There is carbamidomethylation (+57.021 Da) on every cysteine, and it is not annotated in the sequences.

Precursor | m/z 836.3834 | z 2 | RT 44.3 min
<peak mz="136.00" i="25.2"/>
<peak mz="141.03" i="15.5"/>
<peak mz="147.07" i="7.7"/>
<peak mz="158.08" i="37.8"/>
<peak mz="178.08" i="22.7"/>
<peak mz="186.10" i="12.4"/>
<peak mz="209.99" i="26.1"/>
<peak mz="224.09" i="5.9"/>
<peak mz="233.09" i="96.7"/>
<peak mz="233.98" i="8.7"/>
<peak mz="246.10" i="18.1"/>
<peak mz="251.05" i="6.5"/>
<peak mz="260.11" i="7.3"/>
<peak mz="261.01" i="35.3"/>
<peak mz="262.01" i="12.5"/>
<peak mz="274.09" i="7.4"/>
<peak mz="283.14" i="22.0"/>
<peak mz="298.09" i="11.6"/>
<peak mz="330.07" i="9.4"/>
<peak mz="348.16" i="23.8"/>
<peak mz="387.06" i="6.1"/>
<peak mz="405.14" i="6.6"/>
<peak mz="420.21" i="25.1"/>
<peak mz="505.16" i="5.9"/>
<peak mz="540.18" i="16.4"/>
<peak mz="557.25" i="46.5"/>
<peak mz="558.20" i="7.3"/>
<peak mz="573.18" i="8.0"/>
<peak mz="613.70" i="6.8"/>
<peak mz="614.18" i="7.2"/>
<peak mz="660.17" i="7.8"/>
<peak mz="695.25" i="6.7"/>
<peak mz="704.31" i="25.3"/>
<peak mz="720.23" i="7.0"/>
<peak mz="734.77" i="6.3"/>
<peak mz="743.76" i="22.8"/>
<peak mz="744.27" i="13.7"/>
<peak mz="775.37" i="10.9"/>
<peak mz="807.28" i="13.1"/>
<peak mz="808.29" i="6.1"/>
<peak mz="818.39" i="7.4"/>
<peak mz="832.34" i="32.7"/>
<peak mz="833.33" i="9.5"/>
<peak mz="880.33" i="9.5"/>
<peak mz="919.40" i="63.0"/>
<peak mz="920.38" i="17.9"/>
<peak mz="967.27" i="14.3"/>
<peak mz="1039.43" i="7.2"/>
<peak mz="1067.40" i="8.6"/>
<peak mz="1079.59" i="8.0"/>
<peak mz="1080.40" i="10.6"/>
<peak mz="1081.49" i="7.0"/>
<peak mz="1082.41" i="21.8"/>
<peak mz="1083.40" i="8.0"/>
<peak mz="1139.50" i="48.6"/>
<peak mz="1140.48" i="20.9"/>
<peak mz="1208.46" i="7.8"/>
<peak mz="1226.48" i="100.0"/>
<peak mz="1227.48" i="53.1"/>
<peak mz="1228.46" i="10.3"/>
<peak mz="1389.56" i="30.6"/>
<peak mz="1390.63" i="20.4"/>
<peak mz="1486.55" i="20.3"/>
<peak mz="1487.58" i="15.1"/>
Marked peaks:
147.07	y1+ +K
260.11	y2+ +L
420.21	y3+ +C
557.25	y4+ +H
704.31	y5+ +F
775.37	y6+ +A
832.34	y7+ +G
919.40	y8+ +S
1082.41	y9+ +Y
1139.50	y10+ +G
1226.48	y11+ +S
613.70	y11++
1389.56	y12+ +Y
695.25	y12++
1486.55	y13+ +P
743.76	y13++
186.10	b2+ +NA
283.14	b3+ +P
540.18	y4-NH3+
1208.46	y11-H2O+
734.77	y13-H2O++
573.18	b6-NH3+
880.33	b9-NH3+
158.08	a2+
505.16	a5+
136.00	Y immonium
558.20	y4+ isotope
833.33	y7+ isotope
920.38	y8+ isotope
1083.40	y9+ isotope
1140.48	y10+ isotope
1227.48	y11+ isotope
1390.63	y12+ isotope
1487.58	y13+ isotope
Peptide: NAPYSGYSGAFHCLK, almost certain
Calculated mass: 1670.7511 Da | Matched intensity: 64% | Backbone bonds with an ion: 13 of 14 | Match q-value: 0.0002 | Measured neutral mass: 1670.752 Da | Order not shown by the fragments: N1-A2

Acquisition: Proteins were subjected to digestion with trypsin. Ions fragmented via HCD. Expect fragment mass errors of up to 0.5 m/z.